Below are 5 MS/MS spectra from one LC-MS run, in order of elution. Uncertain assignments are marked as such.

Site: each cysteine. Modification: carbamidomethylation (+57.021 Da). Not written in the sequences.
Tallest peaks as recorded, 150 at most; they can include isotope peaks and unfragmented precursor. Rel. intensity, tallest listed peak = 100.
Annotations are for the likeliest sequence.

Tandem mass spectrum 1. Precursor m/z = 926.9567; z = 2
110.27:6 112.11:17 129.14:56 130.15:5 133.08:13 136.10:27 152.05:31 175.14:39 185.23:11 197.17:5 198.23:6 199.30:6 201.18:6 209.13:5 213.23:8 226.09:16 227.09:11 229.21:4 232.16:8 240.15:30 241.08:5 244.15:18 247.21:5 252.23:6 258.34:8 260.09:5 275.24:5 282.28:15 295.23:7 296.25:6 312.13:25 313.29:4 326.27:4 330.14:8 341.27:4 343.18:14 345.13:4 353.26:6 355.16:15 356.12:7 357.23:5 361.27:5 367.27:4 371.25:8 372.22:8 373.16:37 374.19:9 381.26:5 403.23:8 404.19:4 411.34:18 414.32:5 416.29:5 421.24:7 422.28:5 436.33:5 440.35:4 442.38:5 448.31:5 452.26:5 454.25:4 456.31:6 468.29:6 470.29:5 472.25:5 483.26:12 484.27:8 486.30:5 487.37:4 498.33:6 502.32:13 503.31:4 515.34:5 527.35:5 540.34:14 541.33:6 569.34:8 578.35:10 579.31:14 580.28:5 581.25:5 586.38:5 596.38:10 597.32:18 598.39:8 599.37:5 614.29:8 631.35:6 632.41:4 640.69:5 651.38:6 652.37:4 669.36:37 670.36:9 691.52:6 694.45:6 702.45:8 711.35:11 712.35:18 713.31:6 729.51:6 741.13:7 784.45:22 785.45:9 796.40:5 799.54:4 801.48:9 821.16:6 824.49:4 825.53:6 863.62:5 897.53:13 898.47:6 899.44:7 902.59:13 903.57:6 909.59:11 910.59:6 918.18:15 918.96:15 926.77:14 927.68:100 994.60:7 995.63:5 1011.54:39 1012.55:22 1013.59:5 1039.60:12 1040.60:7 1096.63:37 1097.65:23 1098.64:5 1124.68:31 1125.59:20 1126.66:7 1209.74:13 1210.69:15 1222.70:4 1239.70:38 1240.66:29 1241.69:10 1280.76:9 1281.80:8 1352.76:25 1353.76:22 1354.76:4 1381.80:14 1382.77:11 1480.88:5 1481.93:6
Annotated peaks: y1 175.14; y8 1011.54; y10 1239.70; y5 669.36; b3 373.16; y9 1124.68; y10 13C 1240.66; y2 312.13; y11 1352.76; y11 13C 1353.76; y6 784.45; y8 13C 1012.55; y9 13C 1125.59; y3 411.34; b2 244.15; b6-NH3 712.35; b5-NH3 597.32; b2-H2O 226.09; b3-H2O 355.16; p-H2O^2 918.18; y4 540.34; y7 897.53; b4-H2O 483.26; b6-H2O 711.35; b5-H2O 596.38; b3 13C 374.19; y5 13C 670.36; y6 13C 785.45; b5 614.29; b5-NH3 13C 598.39; y2-NH3 295.23; y12^2 741.13; b6-NH3 13C 713.31; y7 13C 898.47; b6 729.51; imm(H) 110.27; y5-H2O 651.38; y4 13C 541.33; a5 586.38; y12 1480.88; a3 345.13; y10-NH3 1222.70; y7-H2O^2 440.35; b7-H2O 824.49
Suggested sequence: QDEKLDINIDEEVHR (confident)
Precursor error: +1.4 ppm; Share of listed intensity explained: 40%; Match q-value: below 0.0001; Order not fixed by the main ion series: Q1-D2

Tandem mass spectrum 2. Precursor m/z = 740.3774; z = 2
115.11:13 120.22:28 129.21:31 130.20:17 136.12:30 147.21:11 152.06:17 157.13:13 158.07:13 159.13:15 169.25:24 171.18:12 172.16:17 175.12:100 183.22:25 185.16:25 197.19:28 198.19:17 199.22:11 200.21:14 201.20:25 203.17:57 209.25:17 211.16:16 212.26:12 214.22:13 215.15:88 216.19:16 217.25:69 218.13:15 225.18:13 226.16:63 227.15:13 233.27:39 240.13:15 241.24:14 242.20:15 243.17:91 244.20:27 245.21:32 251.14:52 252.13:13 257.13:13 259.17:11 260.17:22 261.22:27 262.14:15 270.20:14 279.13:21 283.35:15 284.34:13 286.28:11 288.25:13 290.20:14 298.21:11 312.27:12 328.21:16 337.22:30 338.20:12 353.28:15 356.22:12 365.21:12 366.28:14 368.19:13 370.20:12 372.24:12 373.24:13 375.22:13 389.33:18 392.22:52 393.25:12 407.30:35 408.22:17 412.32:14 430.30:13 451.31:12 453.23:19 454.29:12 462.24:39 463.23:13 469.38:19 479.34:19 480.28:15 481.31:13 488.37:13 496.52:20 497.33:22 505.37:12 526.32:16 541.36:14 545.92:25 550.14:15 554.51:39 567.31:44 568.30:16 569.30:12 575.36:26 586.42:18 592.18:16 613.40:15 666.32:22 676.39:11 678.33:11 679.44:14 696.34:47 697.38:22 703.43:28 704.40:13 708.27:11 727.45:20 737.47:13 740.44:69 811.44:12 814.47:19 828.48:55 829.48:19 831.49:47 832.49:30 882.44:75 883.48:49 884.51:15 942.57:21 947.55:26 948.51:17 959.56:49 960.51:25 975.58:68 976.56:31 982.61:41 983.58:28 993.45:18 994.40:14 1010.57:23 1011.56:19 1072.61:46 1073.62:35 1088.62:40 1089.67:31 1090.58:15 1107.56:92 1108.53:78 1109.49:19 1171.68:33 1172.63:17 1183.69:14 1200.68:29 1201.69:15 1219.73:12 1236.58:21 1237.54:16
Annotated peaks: y1 175.12; b2-H2O 243.17; y8 975.58; y7 828.48; b3 392.22; y9 1088.62; a2 233.27; y9 13C 1089.67; y8 13C 976.56; b2 261.22; y6 727.45; y7 13C 829.48; y3 389.33; y4 526.32; y5 613.40; y2-H2O 270.20; y2 288.25; y1-H2O 157.13; b4 505.37; y7-NH3 811.44; y3-NH3 372.24; b3 13C 393.25; y10 1219.73
Suggested sequence: M(ox)IMLFTNSHTIR (leaning); MIM(ox)LFTNSHTIR (doubtful)
Positional isomers that this scan does not fully resolve.

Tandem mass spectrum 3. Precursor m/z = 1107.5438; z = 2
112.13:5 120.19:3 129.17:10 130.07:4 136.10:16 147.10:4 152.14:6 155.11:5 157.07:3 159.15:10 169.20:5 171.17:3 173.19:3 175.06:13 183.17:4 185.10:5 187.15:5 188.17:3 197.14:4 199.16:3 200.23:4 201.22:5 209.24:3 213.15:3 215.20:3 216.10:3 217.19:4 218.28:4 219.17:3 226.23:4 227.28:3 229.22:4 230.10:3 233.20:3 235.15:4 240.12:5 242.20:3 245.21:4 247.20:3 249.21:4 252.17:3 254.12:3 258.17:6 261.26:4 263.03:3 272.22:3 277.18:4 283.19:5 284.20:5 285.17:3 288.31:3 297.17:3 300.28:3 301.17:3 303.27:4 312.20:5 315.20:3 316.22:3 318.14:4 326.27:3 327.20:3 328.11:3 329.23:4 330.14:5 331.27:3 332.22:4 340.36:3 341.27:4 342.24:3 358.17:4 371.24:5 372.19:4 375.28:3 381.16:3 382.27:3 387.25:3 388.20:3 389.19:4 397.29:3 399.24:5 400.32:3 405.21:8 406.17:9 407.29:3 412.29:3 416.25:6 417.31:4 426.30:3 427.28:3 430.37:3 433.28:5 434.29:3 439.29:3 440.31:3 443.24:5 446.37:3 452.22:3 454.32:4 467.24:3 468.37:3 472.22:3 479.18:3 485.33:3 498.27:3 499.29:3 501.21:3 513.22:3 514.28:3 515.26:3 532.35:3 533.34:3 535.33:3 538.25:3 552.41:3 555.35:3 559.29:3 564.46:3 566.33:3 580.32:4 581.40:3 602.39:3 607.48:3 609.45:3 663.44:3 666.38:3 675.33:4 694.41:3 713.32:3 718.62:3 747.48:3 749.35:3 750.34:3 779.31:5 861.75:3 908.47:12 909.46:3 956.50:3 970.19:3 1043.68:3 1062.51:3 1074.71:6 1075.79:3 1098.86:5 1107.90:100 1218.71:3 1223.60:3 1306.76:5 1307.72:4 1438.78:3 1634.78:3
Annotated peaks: imm(Y) 136.10; y1 175.06; y7 908.47; y3 406.17; a3 405.21; b3-NH3 416.25; b3 433.28; b11 1306.76; p-H2O^2 1098.86; y6 779.31; y3-NH3 389.19; b2 277.18; b4 580.32; y2-NH3 318.14; a2 249.21; b11 13C 1307.72; y5 666.38; y3-H2O 388.20; imm(F) 120.19; y7 13C 909.46; y10 1223.60; y4 535.33; y1-H2O 157.07; a4 552.41; y14 1634.78; y3 13C 407.29; y12 1438.78
Suggested sequence: IYRFPVSQSIDELMEACR (confident)
Precursor error: +5.5 ppm; Share of listed intensity explained: 21%; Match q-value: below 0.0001; Order not fixed by the main ion series: I1-Y2, P5-V6, S7-Q8, S9-D11, A16-C17

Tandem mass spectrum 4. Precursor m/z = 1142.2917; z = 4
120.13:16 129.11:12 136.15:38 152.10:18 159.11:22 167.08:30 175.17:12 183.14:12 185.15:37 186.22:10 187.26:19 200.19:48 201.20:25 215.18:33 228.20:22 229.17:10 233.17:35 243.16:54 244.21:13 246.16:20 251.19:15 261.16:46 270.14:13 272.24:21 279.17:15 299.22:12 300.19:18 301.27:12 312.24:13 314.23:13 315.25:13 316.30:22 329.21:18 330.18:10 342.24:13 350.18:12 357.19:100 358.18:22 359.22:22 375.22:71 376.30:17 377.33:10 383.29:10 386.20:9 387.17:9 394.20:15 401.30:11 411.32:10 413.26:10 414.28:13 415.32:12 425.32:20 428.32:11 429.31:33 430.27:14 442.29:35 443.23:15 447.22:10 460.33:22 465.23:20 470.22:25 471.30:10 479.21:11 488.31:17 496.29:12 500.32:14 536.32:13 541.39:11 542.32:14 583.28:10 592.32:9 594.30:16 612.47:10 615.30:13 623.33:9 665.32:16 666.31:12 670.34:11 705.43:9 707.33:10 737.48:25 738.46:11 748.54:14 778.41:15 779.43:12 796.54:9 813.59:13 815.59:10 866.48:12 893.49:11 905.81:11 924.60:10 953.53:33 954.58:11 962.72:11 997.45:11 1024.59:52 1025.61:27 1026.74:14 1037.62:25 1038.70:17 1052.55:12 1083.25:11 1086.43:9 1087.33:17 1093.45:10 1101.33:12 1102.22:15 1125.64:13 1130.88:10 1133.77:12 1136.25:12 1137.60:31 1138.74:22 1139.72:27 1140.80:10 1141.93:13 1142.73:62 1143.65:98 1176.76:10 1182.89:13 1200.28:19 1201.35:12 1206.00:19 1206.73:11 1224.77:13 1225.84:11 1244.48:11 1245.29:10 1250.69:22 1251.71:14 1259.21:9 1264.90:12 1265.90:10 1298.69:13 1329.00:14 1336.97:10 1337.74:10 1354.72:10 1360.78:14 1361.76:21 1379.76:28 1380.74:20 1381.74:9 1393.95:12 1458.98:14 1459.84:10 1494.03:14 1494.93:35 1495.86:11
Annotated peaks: b3-H2O 357.19; b3 375.22; b2-H2O 243.16; y9 1024.59; b2 261.16; imm(Y) 136.15; y4-H2O 442.29; a2 233.17; y8 953.53; y10 1137.60; y12 1379.76; y9 13C 1025.61; y6 737.48; y11 1250.69; imm(W) 159.11; y4 460.33; y10 13C 1138.74; y12-H2O 1361.76; y2 272.24; y12 13C 1380.74; y20^2 1200.28; b4 488.31; b3 13C 376.30; y4-H2O 13C 443.23; b5-NH3 542.32; y24^2 1458.98; y22^2 1329.00; y11 13C 1251.71; y3-NH3 342.24; y19^2 1136.25; y7 866.48; y21^2 1264.90; y1 175.17; y8 13C 954.58; y6 13C 738.46; y5 623.33
Suggested sequence: EMNIADYDAELWQAMEQEKVRQEEHIELIASENYTSPR (confident)
Precursor error: +5.7 ppm; Share of listed intensity explained: 35%; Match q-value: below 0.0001; Order not fixed by the main ion series: E1-M2, A5-A14, M15-E16, V20-I26, T35-S36

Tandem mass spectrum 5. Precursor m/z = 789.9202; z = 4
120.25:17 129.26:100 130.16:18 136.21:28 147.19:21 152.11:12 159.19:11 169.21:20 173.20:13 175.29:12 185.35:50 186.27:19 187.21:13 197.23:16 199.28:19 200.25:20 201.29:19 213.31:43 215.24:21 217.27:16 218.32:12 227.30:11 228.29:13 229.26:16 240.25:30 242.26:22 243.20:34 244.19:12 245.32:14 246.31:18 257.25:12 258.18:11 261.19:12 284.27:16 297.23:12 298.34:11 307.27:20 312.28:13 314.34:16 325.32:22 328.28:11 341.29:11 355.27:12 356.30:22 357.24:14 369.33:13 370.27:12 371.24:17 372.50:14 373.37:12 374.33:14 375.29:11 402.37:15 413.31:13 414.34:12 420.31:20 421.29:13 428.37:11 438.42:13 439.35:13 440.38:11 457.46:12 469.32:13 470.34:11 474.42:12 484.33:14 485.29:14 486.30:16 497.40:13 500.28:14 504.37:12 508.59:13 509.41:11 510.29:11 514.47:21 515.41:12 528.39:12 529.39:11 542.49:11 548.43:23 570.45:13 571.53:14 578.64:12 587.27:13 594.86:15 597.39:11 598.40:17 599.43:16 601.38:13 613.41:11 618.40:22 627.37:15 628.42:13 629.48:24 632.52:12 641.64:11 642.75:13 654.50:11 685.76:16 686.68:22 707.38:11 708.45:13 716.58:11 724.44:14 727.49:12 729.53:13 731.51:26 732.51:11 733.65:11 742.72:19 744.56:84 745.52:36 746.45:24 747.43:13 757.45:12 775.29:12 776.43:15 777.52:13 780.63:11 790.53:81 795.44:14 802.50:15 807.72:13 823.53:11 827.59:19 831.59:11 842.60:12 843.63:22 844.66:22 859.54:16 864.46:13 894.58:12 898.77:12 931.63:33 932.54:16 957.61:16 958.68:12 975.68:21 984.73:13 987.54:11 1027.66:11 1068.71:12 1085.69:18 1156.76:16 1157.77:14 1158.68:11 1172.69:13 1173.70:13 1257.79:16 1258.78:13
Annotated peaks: y1-H2O 129.26; y6 744.56; y6 13C 745.52; b9 931.63; imm(Y) 136.21; y5-H2O or y11^2 629.48; y4 548.43; y7 843.63; y1 147.19; b2-NH3 169.21; y2 307.27; y3 420.31; y9 1085.69; b9 13C 932.54; y11 1257.79; b3 314.34; y10 1156.76; y8 957.61; y11 13C 1258.78; b11 1172.69; b3-NH3 297.23; y8 13C 958.68; y9-NH3 1068.71; y6-NH3 727.49; b7 654.50; b6 597.39
Suggested sequence: GQKPGEGYNIQQMLEILTAQNVPVKLCK (confident)
Precursor error: +1.4 ppm; Share of listed intensity explained: 25%; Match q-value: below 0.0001; Order not fixed by the main ion series: G1-K3, P4-E6, Y8-N9, I10-Q11, Q12-L17, P23-V24

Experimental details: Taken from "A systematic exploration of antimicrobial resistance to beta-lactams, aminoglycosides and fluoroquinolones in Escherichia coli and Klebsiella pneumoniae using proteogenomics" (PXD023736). Biological source: Escherichia coli. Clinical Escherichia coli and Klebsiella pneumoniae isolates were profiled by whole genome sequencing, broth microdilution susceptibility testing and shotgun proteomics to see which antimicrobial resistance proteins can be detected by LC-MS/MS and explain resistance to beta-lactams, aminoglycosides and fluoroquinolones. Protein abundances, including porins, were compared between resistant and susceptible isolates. Conditions of this sample: material: cell pellet; medium: Mueller-Hinton II broth; time: overnight culture. Protease: trypsin. Spectra were acquired by HCD fragmentation; the instrument was Orbitrap Fusion Lumos. Fragments were measured at unit resolution, so match them within 0.5 m/z.